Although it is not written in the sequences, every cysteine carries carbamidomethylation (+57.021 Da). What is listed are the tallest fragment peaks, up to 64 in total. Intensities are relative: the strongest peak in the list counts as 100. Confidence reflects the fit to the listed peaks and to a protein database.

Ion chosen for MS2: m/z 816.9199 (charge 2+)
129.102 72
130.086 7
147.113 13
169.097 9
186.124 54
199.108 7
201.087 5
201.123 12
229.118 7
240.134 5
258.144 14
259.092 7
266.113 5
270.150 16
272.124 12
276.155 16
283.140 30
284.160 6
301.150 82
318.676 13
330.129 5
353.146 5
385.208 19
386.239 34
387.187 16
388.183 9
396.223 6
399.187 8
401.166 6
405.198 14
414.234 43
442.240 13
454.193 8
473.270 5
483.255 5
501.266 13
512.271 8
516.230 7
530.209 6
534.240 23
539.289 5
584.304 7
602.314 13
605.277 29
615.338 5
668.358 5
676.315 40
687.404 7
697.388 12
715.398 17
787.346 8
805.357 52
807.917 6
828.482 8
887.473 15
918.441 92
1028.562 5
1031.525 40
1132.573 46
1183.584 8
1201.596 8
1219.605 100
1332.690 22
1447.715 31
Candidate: GKDISTIIEAAEEEK
ID confidence: almost certain
Runners-up: none found
Chemical formula: C69H117N17O28 | Mass error: -0.1 ppm | Matched intensity: 88% | Bond coverage: 13 of 14 | Observed mass: 1631.825 Da
Marked peaks: 129.102: y1-H2O, 130.086: y1-NH3, 147.113: y1, 169.097: b2-NH3, 186.124: b2, 201.087: internal-EA, 201.123: internal-IS, 229.118: internal-DI, 258.144: y2-H2O, 259.092: internal-EE, 272.124: internal-EAA, 276.155: y2, 283.140: b3-H2O, 301.150: b3, 330.129: internal-AEE, 385.208: internal-IEAA, 386.239: a4, 387.187: y3-H2O, 396.223: b4-H2O, 401.166: internal-EAAE, 405.198: y3, 414.234: b4, 473.270: a5, 483.255: b5-H2O, 501.266: b5, 516.230: y4-H2O, 534.240: y4, 584.304: b6-H2O, 602.314: b6, 605.277: y5, 676.315: y6, 687.404: a7, 697.388: b7-H2O, 715.398: b7, 787.346: y7-H2O, 805.357: y7, 807.917: precursor-H2O 2+, 828.482: b8, 918.441: y8, 1028.562: b10, 1031.525: y9, 1132.573: y10, 1201.596: y11-H2O, 1219.605: y11, 1332.690: y12, 1447.715: y13

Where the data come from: The proteins were cleaved with trypsin. Tandem mass spectra were obtained on Orbitrap Fusion.